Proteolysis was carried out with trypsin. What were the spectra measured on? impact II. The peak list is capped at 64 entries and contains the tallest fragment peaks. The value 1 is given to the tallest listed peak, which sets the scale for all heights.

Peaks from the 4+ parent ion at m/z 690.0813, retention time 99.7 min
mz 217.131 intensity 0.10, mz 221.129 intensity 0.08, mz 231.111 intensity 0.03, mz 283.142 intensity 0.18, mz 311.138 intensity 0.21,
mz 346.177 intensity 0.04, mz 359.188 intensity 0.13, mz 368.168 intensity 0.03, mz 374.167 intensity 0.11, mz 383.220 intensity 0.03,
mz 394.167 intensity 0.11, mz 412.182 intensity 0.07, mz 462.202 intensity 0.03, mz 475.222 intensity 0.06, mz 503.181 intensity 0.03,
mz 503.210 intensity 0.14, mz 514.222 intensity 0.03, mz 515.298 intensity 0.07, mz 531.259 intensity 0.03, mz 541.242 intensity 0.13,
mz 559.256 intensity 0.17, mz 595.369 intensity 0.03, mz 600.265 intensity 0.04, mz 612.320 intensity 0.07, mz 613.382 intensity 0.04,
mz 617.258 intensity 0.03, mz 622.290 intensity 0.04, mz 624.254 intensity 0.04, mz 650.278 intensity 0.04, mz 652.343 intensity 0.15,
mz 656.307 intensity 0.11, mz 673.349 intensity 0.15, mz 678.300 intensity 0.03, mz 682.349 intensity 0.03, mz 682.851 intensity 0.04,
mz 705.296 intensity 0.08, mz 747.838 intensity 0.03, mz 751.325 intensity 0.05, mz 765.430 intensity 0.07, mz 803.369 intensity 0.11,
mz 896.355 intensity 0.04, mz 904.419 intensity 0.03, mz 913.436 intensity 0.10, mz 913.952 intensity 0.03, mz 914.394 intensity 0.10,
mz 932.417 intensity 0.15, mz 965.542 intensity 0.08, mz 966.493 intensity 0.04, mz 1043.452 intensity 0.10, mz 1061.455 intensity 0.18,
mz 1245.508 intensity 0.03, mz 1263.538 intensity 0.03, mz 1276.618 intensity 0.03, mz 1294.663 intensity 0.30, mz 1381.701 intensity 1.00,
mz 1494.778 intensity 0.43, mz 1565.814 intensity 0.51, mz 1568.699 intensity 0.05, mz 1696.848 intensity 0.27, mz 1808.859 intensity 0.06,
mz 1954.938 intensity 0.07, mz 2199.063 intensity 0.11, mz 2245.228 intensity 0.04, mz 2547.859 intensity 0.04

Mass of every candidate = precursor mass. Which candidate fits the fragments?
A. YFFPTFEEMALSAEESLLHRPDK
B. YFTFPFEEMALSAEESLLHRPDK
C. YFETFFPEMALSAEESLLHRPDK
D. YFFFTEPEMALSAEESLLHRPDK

B.

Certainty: 0.99
Ion assignments: 1381.701 -> y12, 1565.814 -> y14, 1494.778 -> y13, 1294.663 -> y11, 1696.848 -> y15, 311.138 -> b2, 1061.455 -> b8, 283.142 -> a2, 559.256 -> b4, 932.417 -> b7, 652.343 -> y5, 503.210 -> int PFEE, 359.188 -> y3, 541.242 -> b4-H2O, 656.307 -> b5, 394.167 -> b3-H2O, 2199.063 -> y19, 374.167 -> int PFE, 803.369 -> b6, 913.436 -> y16²⁺, 1043.452 -> b8-H2O, 914.394 -> b7-H2O, 965.542 -> y8, 412.182 -> b3, 1954.938 -> y17, 612.320 -> y10²⁺, 765.430 -> y6, 515.298 -> y4, 1808.859 -> y16-NH3, 682.851 -> y12-NH3²⁺, 346.177 -> int TFP, 383.220 -> y6²⁺, 904.419 -> a7, 1245.508 -> b10-H2O, 682.349 -> y12-H2O²⁺, 531.259 -> a4, 1263.538 -> b10